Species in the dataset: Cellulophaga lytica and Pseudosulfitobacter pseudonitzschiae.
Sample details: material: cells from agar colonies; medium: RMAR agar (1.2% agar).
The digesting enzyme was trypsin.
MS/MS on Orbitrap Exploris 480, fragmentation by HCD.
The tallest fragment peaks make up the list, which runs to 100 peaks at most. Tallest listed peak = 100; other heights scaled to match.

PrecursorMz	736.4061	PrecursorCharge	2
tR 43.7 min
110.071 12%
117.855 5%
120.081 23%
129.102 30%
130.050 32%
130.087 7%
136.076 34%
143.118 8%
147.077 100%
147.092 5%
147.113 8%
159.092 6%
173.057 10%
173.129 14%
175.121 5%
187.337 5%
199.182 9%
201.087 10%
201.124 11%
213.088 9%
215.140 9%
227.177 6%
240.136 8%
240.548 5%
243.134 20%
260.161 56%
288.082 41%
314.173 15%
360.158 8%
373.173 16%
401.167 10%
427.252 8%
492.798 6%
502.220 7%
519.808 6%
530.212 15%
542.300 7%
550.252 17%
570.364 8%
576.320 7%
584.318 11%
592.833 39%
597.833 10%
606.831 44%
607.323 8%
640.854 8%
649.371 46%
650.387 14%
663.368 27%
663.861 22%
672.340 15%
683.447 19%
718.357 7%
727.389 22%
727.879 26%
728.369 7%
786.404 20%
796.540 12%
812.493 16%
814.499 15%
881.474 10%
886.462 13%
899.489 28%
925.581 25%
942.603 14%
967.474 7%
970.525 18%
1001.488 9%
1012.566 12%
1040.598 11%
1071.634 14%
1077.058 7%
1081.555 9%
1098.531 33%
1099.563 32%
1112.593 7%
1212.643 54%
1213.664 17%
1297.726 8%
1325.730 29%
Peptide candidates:
#1 GDDLEKKIAELLQ (confidence 0.99)
Mods: none | Calculated mass: 1470.7930 Da | Protein match: Alkyl hydroperoxide reductase/ Thiol specific antioxidant/ Mal allergen (Celly_2819, F0RBI6) | Organism: Cellulophaga lytica | Order not shown by the fragments: G1-D2
Interpreted peaks:
m/z 147.077: y1
m/z 260.161: y2
m/z 814.499: y7
m/z 942.603: y8
m/z 1071.634: y9
m/z 650.387: y11^2
m/z 173.057: b2
m/z 288.082: b3
m/z 401.167: b4
m/z 530.212: b5
m/z 786.404: b7
m/z 899.489: b8
m/z 970.525: b9
m/z 1099.563: b10
m/z 1212.643: b11
m/z 606.831: b11^2
m/z 1325.730: b12
m/z 663.368: b12^2
m/z 130.050: y1-NH3
m/z 243.134: y2-NH3
m/z 925.581: y8-NH3
m/z 881.474: b8-H2O
m/z 1081.555: b10-H2O
m/z 597.833: b11-H2O^2
m/z 373.173: a4
m/z 727.389: precursor-H2O^2
m/z 727.879: precursor-NH3^2
m/z 199.182: int. LL-CO
m/z 201.087: int. AE
m/z 227.177: int. LL
m/z 314.173: int. IAE